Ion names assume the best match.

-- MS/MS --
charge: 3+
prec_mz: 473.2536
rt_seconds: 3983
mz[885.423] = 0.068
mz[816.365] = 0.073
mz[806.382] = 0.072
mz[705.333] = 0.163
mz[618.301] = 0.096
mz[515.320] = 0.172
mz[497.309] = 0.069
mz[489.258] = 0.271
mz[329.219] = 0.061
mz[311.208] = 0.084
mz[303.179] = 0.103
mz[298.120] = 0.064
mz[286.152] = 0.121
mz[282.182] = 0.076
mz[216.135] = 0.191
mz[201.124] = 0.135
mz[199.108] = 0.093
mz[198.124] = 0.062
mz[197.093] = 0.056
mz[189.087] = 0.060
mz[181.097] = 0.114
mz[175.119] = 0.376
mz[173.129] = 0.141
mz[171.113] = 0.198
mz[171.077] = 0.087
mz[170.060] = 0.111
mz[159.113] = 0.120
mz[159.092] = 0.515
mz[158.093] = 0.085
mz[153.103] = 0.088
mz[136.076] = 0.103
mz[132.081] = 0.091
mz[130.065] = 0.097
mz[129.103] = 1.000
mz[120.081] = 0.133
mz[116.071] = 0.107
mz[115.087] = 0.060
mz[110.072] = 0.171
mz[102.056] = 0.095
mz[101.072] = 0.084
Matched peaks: y1 +R = 175.119, y2 +Q = 303.179, y3 +W = 489.258, y4 +E = 618.301, y5 +S = 705.333, y6 +T = 806.382, b2 +SK = 216.135, b3 +L = 329.219, b5 +SV = 515.320, y1-17 = 158.093, y2-17 = 286.152, y7-18 = 885.423, b2-18 = 198.124, b2-17 = 199.108, b3-18 = 311.208, b5-18 = 497.309, TS-18 internal = 171.077, LS-28 internal = 173.129, TS internal = 189.087, LS internal = 201.124, Q immonium = 101.072, E immonium = 102.056, W immonium = 159.092
Proposed peptide: SKLSVPTSEWQR (0.99)
Mods: none
Theoretical neutral mass: 1416.7361 Da
Bond coverage: 9 of 11
Measured neutral mass: 1416.739 Da
Stretches of unproven order: S1-K2, S4-V5

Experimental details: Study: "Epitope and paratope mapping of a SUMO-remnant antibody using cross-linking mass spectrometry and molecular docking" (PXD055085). The sample is from Oryctolagus sp. 'Rabbit_OD'. Recorded for this sample: material: purified SUMO-remnant antibody; dose: 1 µg antibody; extract: trypsin digest. Protease: trypsin. The peptide ions were fragmented by HCD.